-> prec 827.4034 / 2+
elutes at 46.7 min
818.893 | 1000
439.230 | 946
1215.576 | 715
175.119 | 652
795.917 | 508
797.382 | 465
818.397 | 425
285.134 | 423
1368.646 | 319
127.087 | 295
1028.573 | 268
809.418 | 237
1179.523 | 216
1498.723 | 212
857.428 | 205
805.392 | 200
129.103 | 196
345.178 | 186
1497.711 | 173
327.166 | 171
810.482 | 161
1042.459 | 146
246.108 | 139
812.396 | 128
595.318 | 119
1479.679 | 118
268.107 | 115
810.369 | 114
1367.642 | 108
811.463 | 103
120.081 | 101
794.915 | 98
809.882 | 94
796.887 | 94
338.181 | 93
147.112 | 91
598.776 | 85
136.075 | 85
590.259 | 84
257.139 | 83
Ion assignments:
| m/z | ion |
|---|---|
| 818.893 | prec-NH3^2+ |
| 439.230 | y3 |
| 1215.576 | b11 |
| 175.119 | y1 |
| 797.382 | b8 |
| 818.397 | prec-H2O^2+ |
| 1179.523 | y9-NH3 |
| 857.428 | y6 |
| 345.178 | b4 |
| 327.166 | b4-H2O |
| 1042.459 | y8-NH3 |
| 246.108 | b3 |
| 595.318 | b6 |
| 1479.679 | b13 |
| 120.081 | immonium F |
| 338.181 | y2 |
| 598.776 | y9^2+ |
| 136.075 | immonium Y |
| 590.259 | y9-NH3^2+ |
Suggested sequence: SGTVIHSDRFDTYR
Match probability: 0.99
Error: +0.9 ppm | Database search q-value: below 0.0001 | Species: Homo sapiens | Measured neutral mass: 1652.792 Da | Residues whose order the peaks leave open: S1-T3, S7-D8, R9-D11

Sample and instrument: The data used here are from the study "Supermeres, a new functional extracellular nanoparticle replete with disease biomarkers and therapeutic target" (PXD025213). Sample source (organism): Homo sapiens. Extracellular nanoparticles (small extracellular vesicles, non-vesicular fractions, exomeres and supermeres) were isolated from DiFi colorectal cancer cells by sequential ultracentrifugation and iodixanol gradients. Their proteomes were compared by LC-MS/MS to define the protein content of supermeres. Digestion protease: trypsin. Instrument and fragmentation method: Q Exactive Plus, HCD.